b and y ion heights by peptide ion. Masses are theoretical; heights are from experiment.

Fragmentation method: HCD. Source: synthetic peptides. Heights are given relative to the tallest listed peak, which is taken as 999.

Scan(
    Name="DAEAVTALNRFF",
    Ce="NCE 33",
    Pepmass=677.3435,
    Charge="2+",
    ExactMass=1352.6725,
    peaks=[(166.086, 90, "y1+"), (187.071, 470, "b2+"), (313.155, 60, "y2+"), (316.114, 759, "b3+"), (387.151, 709, "b4+"), (469.256, 60, "y3+"), (486.219, 90, "b5+"), (583.299, 220, "y4+"), (584.311, 40, "y10++"), (587.267, 30, "b6+"), (658.304, 20, "b7+"), (696.383, 300, "y5+"), (767.420, 350, "y6+"), (868.468, 999, "y7+"), (967.536, 300, "y8+"), (1038.573, 200, "y9+"), (1041.532, 40, "b10+"), (1167.616, 30, "y10+")]
)

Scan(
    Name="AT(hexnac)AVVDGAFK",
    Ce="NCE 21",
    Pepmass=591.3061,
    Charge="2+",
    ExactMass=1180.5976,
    peaks=[(147.113, 30, "y1+"), (376.171, 40, "b2+"), (403.724, 170, "y8++"), (422.240, 390, "y4+"), (537.267, 190, "y5+"), (636.335, 749, "y6+"), (735.404, 410, "y7+"), (806.441, 999, "y8+")]
)

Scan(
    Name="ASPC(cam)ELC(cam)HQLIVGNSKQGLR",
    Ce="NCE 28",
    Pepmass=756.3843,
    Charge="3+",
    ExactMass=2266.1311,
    peaks=[(159.076, 250, "b2+"), (175.119, 125, "y1+"), (479.775, 250, "y9++"), (598.763, 250, "b10++"), (725.418, 125, "y13++"), (805.433, 250, "y14++"), (859.474, 750, "y8+"), (861.975, 250, "y15++"), (926.497, 375, "y16++"), (958.543, 750, "y9+"), (1006.512, 250, "y17++"), (1055.038, 999, "y18++"), (1071.627, 250, "y10+")]
)

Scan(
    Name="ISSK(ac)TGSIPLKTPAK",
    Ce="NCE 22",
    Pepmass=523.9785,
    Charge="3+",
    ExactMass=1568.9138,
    peaks=[(147.113, 20, "y1+"), (201.123, 170, "b2+"), (377.745, 280, "y7++"), (458.261, 30, "b4+"), (506.314, 90, "y10++"), (556.837, 190, "y11++"), (641.890, 100, "y12++"), (657.429, 20, "y6+"), (685.406, 959, "y13++"), (703.362, 60, "b7+"), (712.411, 20, "b14++"), (728.922, 999, "y14++"), (754.482, 230, "y7+"), (816.446, 20, "b8+")]
)